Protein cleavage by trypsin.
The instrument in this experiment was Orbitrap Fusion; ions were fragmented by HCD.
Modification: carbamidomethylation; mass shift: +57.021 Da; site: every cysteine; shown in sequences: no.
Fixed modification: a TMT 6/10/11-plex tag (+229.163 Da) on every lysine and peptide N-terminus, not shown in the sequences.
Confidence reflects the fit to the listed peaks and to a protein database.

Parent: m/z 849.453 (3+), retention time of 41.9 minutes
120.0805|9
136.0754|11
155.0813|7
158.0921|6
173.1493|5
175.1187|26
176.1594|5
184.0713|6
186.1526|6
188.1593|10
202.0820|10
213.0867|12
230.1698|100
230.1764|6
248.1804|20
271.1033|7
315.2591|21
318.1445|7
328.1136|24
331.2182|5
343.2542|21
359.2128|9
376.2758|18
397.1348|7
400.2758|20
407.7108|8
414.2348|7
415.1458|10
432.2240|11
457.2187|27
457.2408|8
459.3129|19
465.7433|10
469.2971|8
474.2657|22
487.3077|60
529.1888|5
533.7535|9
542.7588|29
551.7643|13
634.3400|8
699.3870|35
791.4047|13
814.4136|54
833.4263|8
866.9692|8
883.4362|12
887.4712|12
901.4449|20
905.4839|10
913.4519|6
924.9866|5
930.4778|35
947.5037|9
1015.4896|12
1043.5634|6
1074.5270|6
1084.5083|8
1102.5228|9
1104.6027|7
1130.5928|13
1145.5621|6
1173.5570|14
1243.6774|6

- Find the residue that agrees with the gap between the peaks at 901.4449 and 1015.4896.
  The distance between the peaks is 114.0447, which fits the residue mass of asparagine (N), 114.0429.

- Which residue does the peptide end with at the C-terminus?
  Arginine, R.

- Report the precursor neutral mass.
  2545.337 Da, where the mass equals 3 times (m/z − 1.00728).

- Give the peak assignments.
  immonium Y = 136.0754, internal PG = 155.0813, y1-NH3 = 158.0921, y1 = 175.1187, internal SN-H2O = 184.0713, internal SN = 202.0820, internal PD = 213.0867, intact tag = 230.1698, a1 = 315.2591, internal PGY = 318.1445, internal PDD = 328.1136, b1 = 343.2542, b2 = 400.2758, internal SPDD = 415.1458, y4-NH3 = 457.2408, a3 = 459.3129, y8-NH3++ = 465.7433, b3-H2O = 469.2971, y4 = 474.2657, b3 = 487.3077, internal PDDSN = 529.1888, b5 = 699.3870, b6 = 814.4136, y7-NH3 = 833.4263, y16++ = 866.9692, b7-H2O = 883.4362, b7 = 901.4449, y8-NH3 = 930.4778, y8 = 947.5037, b8 = 1015.4896, y9-NH3 = 1043.5634, a9 = 1074.5270, b9-H2O = 1084.5083, b9 = 1102.5228, y10-NH3 = 1130.5928, a10 = 1145.5621, b10 = 1173.5570, y11-NH3 = 1243.6774

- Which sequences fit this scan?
  1. LGSPDDSNSALLSLPGYRPTTR - 99%

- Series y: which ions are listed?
  y1, y4, y8 and y16.

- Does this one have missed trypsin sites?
  None present.